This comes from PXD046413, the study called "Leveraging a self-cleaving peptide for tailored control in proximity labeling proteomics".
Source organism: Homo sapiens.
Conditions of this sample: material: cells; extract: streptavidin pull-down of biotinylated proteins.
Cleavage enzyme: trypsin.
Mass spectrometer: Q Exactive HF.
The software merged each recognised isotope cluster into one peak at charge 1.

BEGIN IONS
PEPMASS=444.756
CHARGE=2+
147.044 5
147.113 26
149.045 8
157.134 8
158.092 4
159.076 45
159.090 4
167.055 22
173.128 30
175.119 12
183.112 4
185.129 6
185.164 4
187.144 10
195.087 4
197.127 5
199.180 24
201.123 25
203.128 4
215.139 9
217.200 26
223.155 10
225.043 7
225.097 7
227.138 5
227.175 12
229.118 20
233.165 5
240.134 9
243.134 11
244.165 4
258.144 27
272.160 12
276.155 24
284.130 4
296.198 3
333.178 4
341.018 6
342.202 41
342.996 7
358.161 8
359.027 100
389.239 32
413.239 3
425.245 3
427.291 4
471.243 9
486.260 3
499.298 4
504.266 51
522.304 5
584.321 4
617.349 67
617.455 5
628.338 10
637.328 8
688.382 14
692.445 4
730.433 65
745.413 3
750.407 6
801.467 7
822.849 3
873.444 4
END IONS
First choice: SALLDLEK (0.99)
Mods: none; Elemental formula: C39H69N9O14; Precursor neutral mass: 887.497 Da; Specificity: one end was not made by the enzyme; Residues the ladder does not order: none
Ion assignments: {"147.113": "y1", "159.076": "b2", "244.165": "a3", "258.144": "y2-H2O", "272.160": "b3", "276.155": "y2", "342.202": "int(LLD)", "358.161": "int(DLE)", "389.239": "y3", "413.239": "int(ALLD)", "471.243": "int(LDLE)", "486.260": "y4-H2O", "504.266": "y4", "617.349": "y5", "730.433": "y6", "801.467": "y7"}